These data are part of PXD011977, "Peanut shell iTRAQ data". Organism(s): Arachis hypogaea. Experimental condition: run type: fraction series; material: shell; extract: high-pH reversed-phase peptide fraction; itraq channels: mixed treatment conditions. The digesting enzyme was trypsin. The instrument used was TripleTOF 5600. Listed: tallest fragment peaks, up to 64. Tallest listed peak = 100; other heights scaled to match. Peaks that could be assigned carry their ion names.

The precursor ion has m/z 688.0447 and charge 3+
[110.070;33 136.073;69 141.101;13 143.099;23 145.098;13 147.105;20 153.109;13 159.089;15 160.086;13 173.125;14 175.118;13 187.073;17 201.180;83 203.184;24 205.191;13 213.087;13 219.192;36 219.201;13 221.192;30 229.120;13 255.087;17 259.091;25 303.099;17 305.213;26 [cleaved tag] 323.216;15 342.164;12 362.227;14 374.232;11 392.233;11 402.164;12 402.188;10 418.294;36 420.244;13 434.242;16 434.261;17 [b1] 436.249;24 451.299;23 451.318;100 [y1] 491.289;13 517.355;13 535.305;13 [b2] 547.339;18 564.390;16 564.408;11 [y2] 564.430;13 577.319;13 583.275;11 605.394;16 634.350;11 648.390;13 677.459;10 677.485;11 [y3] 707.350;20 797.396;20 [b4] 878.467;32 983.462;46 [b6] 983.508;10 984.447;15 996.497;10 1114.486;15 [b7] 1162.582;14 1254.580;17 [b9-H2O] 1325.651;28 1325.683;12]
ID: [iTRAQ8plex]-ETFDGEMASLLLK[iTRAQ8plex] [99%]
Molecular formula: C78[13C]14H152N20[15N]2O28S
Calculated mass: 2061.1278 Da
Share of listed intensity explained: 21%
Protein match: Aldehyde dehydrogenase (Ahy_A03g012221, A0A445DSU1)
Protein positions: 62-74
Taxon: Arachis hypogaea
Neutral mass: 2061.112 Da
Stretches of unproven order: F3-D4, G5-E6, A8-L10